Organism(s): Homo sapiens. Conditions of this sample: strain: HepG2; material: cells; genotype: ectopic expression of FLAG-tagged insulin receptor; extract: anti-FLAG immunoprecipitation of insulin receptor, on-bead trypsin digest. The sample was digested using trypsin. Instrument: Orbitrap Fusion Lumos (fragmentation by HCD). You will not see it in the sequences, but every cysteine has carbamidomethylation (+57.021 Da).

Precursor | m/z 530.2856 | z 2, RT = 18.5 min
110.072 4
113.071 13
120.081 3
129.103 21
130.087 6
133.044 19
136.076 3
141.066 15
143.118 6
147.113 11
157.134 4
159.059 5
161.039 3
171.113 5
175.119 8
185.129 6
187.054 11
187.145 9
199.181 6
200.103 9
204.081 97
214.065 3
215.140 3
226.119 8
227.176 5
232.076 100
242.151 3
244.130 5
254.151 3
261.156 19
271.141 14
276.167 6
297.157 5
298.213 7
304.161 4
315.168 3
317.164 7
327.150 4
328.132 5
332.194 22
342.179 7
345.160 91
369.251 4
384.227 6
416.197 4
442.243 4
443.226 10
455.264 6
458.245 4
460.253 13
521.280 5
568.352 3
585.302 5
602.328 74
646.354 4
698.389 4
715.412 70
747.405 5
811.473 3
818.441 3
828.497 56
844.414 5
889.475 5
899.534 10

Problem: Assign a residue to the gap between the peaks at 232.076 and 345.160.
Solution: Gap: 113.084 | Match: leucine or isoleucine (L/I) | Residue mass: 113.084

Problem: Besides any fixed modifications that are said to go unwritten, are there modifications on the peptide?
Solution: No, none to report.

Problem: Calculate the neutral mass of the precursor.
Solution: 1058.557 Da = 2 × (m/z − 1.00728).

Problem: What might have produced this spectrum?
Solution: CALLAAQANK
Match confidence: 99%
Alternatives: -

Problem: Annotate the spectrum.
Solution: y1-H2O (129.103), y1-NH3 (130.087), a1 (133.044), y1 (147.113), int AL-CO (157.134), int AL (185.129), int LL-CO (199.181), int AQ (200.103), a2 (204.081), b2-H2O (214.065), int LL (227.176), b2 (232.076), y2-NH3 (244.130), y2 (261.156), int AAQ (271.141), int ALL (298.213), y3-NH3 (315.168), a3 (317.164), b3-H2O (327.150), y3 (332.194), int AAQA (342.179), b3 (345.160), int ALLA (369.251), int LAAQ (384.227), y4-H2O (442.243), y4-NH3 (443.226), b4 (458.245), y4 (460.253), p-H2O^2+ (521.280), y6-NH3 (585.302), y6 (602.328), y7-NH3 (698.389), y7 (715.412), y8-NH3 (811.473), y8 (828.497), y9 (899.534)

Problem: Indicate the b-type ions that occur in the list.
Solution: b2, b3 and b4.